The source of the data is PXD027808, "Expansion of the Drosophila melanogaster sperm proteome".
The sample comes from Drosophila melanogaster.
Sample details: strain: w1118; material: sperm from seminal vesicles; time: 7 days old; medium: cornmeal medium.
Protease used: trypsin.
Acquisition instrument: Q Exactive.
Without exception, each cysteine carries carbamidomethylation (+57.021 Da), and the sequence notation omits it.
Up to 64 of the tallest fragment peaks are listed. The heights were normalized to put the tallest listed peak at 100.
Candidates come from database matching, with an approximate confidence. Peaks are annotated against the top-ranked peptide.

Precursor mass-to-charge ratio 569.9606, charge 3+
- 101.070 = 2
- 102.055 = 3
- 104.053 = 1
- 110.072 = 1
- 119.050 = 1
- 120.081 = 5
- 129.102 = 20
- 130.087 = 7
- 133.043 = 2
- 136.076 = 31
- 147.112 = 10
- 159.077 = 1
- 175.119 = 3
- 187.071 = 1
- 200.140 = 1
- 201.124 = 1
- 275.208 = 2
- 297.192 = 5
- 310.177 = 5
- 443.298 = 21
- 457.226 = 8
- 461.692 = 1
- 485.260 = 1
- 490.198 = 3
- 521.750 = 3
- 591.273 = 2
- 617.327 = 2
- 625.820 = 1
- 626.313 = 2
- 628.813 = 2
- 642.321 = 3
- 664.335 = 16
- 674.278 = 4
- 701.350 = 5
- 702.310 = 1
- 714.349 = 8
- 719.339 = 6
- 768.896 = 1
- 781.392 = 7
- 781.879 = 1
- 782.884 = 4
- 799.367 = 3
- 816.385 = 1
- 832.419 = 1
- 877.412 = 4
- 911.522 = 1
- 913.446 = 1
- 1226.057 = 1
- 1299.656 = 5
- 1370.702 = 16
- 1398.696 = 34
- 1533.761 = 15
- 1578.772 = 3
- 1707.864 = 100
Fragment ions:
mz,ion
147.112,y1+
310.177,y2+
642.321,b5+
913.446,b7+
457.226,b7++
521.750,b8++
628.813,b10++
664.335,b11++
1398.696,b12+
781.392,b13++
129.102,y1-H2O+
130.087,y1-NH3+
1533.761,y13-H2O+
1370.702,a12+
1707.864,precursor+
102.055,imm E
136.076,imm Y
Candidates, best first:
#1 RLENERDELTAAYK (prob. 99%)
Chemical formula: C72H118N22O26 | Calculated mass: 1706.8588 Da | Mass error: +0.7 ppm | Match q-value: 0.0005 | Species: Drosophila melanogaster | Order not fixed by the main ion series: R1-E5, R6-D7, L9-T10